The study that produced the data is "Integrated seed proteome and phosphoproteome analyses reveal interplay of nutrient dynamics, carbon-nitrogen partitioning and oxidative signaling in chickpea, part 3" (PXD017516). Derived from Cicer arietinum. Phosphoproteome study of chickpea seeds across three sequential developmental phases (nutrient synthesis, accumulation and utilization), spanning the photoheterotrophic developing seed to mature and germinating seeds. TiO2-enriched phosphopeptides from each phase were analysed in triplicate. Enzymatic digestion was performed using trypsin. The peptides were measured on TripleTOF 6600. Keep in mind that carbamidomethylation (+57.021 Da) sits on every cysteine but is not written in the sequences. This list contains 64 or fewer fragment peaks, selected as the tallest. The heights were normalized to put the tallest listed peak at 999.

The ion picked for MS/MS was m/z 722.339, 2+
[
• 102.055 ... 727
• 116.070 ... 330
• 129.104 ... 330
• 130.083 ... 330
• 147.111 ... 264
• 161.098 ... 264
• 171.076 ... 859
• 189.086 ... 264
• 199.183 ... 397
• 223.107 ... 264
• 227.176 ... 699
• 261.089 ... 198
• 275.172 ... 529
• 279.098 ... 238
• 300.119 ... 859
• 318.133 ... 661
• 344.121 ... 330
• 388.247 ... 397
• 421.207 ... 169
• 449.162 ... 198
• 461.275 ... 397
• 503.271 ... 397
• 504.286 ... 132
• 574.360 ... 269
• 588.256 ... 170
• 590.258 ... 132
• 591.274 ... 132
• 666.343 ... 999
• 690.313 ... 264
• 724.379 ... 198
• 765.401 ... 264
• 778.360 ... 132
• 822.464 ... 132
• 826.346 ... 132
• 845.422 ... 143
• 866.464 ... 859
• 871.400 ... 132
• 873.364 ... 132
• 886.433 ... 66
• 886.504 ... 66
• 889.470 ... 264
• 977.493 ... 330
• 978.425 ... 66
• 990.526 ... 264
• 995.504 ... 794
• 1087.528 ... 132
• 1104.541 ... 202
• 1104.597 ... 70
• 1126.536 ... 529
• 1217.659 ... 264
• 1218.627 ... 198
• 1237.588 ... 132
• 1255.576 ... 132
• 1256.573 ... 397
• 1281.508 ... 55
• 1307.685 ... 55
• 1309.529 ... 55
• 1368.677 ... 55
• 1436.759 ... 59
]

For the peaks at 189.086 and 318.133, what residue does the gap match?
The gap amounts to 129.047; the matching residue is glutamate (E) at residue mass 129.043.

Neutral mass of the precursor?
From (m/z − 1.00728) × 2 we get 1442.663 Da.

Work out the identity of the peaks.
m/z 147.111: y1 +K
m/z 275.172: y3 +GA
m/z 666.343: y6 +YDL
m/z 765.401: y7 +V
m/z 866.464: y8 +T
m/z 995.504: y9 +E
m/z 1126.536: y10 +M
m/z 1255.576: y11 +E
m/z 189.086: b2 +ST
m/z 318.133: b3 +E
m/z 449.162: b4 +M
m/z 977.493: y9-H2O
m/z 1237.588: y11-H2O
m/z 171.076: b2-H2O
m/z 300.119: b3-H2O
m/z 261.089: internal-EM
m/z 279.098: internal-YD
m/z 102.055: imm. E

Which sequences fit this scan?
1. STEMETVYDLGAK (confidence 0.99)

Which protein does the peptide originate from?
RuvB-like helicase (LOC101506639, A0A1S2Y6H8), residues 162 to 174.

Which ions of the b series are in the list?
b2, b3 and b4.

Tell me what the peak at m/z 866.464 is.
Ion y8 is the peak at m/z 866.464: the last 8 residues (TVYDLGAK), charge 1+.